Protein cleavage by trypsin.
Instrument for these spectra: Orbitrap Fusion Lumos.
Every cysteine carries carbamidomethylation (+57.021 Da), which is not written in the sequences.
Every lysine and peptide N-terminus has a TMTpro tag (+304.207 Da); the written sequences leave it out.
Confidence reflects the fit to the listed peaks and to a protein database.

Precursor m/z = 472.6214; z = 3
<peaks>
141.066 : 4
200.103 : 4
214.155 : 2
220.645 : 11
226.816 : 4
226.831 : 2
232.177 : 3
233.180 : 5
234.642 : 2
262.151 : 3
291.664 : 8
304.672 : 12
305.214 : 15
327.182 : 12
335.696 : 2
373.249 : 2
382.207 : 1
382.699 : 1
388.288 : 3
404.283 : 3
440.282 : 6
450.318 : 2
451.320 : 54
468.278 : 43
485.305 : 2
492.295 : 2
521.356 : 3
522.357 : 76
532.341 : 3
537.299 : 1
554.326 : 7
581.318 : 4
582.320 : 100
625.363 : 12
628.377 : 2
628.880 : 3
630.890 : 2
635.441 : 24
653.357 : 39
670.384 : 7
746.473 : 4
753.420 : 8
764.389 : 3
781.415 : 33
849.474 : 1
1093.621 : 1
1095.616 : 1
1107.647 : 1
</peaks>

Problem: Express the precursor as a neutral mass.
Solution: The calculation (m/z − 1.00728) × 3 returns 1414.842 Da.

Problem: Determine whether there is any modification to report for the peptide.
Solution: No, nothing to report.

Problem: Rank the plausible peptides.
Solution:
#1 YNAQLAK (almost certain, 99%)

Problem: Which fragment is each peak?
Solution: 200.10 is int(AQ) | 305.21 is cleaved tag | 440.28 is a1 | 451.32 is y1 | 468.28 is b1 | 522.36 is y2 | 554.33 is a2 | 582.32 is b2 | 625.36 is a3 | 635.44 is y3 | 653.36 is b3 | 746.47 is y4-NH3 | 753.42 is a4 | 764.39 is b4-NH3 | 781.42 is b4